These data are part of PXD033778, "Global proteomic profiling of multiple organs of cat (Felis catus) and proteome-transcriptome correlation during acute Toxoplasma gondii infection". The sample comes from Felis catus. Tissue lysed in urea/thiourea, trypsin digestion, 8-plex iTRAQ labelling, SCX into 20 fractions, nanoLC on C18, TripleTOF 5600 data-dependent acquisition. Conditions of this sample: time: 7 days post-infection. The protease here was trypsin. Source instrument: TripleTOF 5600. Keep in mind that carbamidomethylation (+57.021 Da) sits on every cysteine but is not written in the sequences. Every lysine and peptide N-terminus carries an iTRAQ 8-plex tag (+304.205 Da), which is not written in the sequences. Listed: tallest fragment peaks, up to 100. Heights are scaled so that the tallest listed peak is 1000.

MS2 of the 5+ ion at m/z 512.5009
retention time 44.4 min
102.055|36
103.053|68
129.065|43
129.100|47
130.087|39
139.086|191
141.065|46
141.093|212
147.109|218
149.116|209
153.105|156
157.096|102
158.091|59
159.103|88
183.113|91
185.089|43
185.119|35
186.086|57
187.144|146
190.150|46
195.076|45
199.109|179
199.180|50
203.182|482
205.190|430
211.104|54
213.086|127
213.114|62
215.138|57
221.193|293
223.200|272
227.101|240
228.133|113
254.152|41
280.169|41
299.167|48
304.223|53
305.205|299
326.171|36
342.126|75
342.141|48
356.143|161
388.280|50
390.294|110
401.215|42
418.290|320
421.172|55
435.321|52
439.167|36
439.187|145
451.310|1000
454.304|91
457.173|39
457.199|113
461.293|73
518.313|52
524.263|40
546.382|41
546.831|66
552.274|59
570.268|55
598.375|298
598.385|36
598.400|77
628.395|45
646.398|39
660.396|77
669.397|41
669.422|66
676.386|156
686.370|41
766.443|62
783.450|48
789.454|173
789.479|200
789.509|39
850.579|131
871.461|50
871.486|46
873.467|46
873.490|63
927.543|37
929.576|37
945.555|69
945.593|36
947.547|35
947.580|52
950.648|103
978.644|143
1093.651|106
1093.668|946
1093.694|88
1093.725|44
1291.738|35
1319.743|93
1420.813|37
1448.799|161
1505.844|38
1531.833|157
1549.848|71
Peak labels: [(451.310, "y1 +K"), (598.385, "y2 +F"), (669.422, "y3 +A"), (783.450, "y4 +N"), (418.290, "b1 +L"), (850.579, "b2 +K"), (454.304, "b3(2+) +G"), (978.644, "b4 +A"), (1093.694, "b5 +D"), (1319.743, "b7 +PE"), (660.396, "b7(2+)"), (1448.799, "b8 +E"), (1549.848, "b9 +T"), (945.555, "b12(2+) +ILN"), (766.443, "y4-NH3"), (1093.651, "y7-NH3"), (546.831, "y7-H2O(2+)"), (676.386, "y9-NH3(2+)"), (1531.833, "b9-H2O"), (390.294, "a1"), (950.648, "a4"), (1420.813, "a8"), (299.167, "int LNA"), (342.126, "int DPE"), (356.143, "int PEE"), (570.268, "int PEETI")]
Proposed peptides:
1. LKGADPEETILNAFK - almost certain
Monoisotopic mass: 2557.4884 Da
Error: -7.9 ppm
Bond coverage: 12 of 14
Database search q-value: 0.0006
Measured neutral mass: 2557.468 Da